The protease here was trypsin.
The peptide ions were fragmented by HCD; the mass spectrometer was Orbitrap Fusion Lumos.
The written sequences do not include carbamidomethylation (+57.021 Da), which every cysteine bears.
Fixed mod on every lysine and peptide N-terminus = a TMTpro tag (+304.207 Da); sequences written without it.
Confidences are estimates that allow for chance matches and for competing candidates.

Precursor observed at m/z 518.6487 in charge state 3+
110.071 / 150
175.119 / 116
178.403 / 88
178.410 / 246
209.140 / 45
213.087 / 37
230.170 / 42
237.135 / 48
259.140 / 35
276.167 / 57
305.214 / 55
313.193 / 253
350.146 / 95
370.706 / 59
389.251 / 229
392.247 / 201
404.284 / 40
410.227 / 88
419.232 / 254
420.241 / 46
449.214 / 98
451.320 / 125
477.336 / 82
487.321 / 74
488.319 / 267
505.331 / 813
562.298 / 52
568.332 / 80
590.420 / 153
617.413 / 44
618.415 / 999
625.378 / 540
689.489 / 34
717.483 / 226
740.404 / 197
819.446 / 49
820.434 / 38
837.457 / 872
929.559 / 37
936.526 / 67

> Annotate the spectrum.
ion	m/z
y1 +R	175.12
y2 +T	276.17
y3 +I	389.25
y4 +V	488.32
y5 +H	625.38
y5²⁺	313.19
y6 +D	740.40
y6²⁺	370.71
y7 +P	837.46
y7²⁺	419.23
y8 +V	936.53
b1 +S	392.25
b2 +L	505.33
b3 +L	618.42
b4 +V	717.48
b6 +PD	929.56
y2-NH3	259.14
y7-H2O	819.45
y7-NH3	820.43
y7-H2O²⁺	410.23
b2-H2O	487.32
a2	477.34
a3	590.42
a4	689.49
internal HV-CO	209.14
internal PD	213.09
internal HV	237.14
internal PDH	350.15
internal VPDH	449.21
internal PDHVI	562.30
imm H	110.07
cleaved tag	305.21

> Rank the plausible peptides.
SLLVPDHVITR - 99%

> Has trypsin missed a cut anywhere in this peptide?
There are none.

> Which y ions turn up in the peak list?
y1, y2, y3, y4, y5, y6, y7 and y8.

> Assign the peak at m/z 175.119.
Ion: y1. m/z: 175.119. Corresponds to the last residue (R), charge 1+.

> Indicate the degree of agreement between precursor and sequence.
m/z calculated: 518.6493. Resulting error: -1.2 ppm.